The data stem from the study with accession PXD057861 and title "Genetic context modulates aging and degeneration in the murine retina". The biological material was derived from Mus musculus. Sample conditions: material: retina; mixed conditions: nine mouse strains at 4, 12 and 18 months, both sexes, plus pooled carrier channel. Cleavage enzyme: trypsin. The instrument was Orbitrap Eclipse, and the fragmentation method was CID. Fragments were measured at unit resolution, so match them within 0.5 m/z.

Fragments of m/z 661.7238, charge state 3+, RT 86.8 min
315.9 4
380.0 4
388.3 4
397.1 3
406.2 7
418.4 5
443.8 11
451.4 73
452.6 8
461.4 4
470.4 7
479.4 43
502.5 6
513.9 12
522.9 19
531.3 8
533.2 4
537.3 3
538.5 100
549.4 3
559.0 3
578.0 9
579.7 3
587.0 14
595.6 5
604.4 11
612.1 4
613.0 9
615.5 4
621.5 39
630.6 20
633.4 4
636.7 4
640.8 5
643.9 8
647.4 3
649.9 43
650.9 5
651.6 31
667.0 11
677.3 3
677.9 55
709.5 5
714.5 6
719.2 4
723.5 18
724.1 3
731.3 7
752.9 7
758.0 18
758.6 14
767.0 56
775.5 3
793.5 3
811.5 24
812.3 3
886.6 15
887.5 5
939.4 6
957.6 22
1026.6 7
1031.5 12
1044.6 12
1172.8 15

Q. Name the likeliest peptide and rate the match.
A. [TMTpro]-LLVQQASQC[Carbamidomethyl]LSK[TMTpro]
Reliability: 99%

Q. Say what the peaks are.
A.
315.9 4 ?
380.0 4 ?
388.3 4 ?
397.1 3 ?
406.2 7 ?
418.4 5 b(1)
443.8 11 b(5)^2+
451.4 73 y(1)
452.6 8 ?
461.4 4 ?
470.4 7 ?
479.4 43 b(6)^2+
502.5 6 ?
513.9 12 y(6)^2+ or b(7)-H2O^2+
522.9 19 b(7)^2+
531.3 8 b(2)
533.2 4 ?
537.3 3 ?
538.5 100 y(2)
549.4 3 y(7)^2+
559.0 3 ?
578.0 9 b(8)-H2O^2+
579.7 3 ?
587.0 14 b(8)^2+
595.6 5 ?
604.4 11 y(8)-H2O^2+
612.1 4 ?
613.0 9 ?
615.5 4 ?
621.5 39 ?
630.6 20 b(3)
633.4 4 y(3)-H2O
636.7 4 ?
640.8 5 ?
643.9 8 ?
647.4 3 ?
649.9 43 ?
650.9 5 ?
651.6 31 y(3)
667.0 11 b(9)^2+
677.3 3 y(9)^2+
677.9 55 ?
709.5 5 ?
714.5 6 ?
719.2 4 ?
723.5 18 b(10)^2+
724.1 3 ?
731.3 7 ?
752.9 7 ?
758.0 18 b(11)-H2O^2+
758.6 14 b(4)
767.0 56 b(11)^2+
775.5 3 ?
793.5 3 y(4)-H2O
811.5 24 y(4)
812.3 3 y(4) isotope
886.6 15 b(5)
887.5 5 b(5) isotope
939.4 6 ?
957.6 22 b(6)
1026.6 7 y(6)
1031.5 12 ?
1044.6 12 b(7)
1172.8 15 b(8)